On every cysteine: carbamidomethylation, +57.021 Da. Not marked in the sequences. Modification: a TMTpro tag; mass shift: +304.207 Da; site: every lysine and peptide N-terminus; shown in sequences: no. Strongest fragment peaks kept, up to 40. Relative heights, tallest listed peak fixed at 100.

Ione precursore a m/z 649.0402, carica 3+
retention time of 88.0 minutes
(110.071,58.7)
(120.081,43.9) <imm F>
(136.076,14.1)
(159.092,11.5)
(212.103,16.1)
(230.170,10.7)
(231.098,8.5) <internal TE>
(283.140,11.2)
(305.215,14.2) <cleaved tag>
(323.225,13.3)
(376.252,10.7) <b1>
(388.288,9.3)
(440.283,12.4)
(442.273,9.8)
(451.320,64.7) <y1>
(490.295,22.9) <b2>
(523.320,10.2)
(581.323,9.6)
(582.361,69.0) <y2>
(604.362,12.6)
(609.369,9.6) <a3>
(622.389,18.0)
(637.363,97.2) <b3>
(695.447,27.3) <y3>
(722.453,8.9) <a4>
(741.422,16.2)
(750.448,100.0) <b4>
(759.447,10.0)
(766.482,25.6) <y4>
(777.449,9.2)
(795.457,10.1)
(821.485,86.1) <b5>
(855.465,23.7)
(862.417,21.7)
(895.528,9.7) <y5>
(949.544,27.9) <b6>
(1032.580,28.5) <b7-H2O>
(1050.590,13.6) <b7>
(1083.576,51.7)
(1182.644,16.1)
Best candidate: ANFLAQTEALMK
Confidence: firm
Chemical formula: C75[13C]14H147N17[15N]4O24S
Calculated mass: 1944.1000 Da
Precursor mass error: -0.6 ppm
Bonds covered: 11 of 11
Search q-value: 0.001
From protein: Glucose-6-phosphate isomerase (Gpi, Q6P6V0)
Protein positions: 427-438
Precursor neutral mass: 1944.099 Da
Cleavage: one end was not made by the enzyme

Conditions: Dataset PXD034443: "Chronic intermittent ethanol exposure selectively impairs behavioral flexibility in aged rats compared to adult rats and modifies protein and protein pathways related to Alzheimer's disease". Source species: Rattus norvegicus. Conditions of this sample: material: hippocampus; time: young adult (8 weeks old at start); tmt mix: ethanol gavage and water gavage rats; fraction: 13. Peptides were produced with trypsin as the protease. The data come from Q Exactive HF.